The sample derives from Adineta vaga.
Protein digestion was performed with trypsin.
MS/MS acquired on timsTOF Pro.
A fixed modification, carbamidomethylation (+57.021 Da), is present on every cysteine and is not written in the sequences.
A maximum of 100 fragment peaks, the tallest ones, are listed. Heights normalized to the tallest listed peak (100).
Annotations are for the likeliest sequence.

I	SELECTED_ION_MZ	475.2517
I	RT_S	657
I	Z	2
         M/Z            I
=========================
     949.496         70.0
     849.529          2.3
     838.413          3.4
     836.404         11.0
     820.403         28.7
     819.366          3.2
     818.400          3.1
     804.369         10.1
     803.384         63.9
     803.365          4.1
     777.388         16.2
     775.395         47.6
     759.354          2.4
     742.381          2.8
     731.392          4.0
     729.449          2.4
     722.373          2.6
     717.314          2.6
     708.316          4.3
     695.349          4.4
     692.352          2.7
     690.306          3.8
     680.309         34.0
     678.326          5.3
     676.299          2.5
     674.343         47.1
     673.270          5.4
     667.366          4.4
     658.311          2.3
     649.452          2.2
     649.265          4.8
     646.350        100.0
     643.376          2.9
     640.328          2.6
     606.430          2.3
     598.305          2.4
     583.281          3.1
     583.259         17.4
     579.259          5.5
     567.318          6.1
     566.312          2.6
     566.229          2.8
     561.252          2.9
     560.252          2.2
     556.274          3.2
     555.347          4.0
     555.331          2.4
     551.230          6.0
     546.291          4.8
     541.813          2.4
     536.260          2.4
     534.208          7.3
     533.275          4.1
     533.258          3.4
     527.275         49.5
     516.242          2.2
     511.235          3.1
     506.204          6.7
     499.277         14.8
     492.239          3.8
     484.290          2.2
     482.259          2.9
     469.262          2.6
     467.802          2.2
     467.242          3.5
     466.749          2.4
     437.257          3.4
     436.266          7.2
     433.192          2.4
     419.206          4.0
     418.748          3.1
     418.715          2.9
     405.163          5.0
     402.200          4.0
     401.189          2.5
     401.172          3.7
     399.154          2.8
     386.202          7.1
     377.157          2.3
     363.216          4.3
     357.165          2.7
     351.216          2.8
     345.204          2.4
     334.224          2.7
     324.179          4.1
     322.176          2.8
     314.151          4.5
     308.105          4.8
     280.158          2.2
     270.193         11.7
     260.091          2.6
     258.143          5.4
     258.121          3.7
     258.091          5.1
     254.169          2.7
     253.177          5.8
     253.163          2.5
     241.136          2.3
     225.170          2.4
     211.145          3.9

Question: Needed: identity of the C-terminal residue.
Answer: That is lysine (K).

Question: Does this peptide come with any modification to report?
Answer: No, none to report.

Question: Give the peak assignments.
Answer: b2-17 = 253.163, y2-18 = 258.143, b2 = 270.193, b6^2 = 402.200, internal-PCF = 405.163, y6^2 = 418.715, b4 = 527.275, y4-17 = 566.229, y4 = 583.259, a5 = 646.350, b5 = 674.343, y5 = 680.309, a6 = 775.395, b6 = 803.384, y6-18 = 818.400, y6-17 = 819.366, y6 = 836.404, p = 949.496

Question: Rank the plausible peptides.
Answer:
- IRPCFEK - near certain, 98%

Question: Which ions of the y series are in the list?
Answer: y4, y5 and y6.

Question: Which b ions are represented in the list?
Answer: b2, b4, b5 and b6.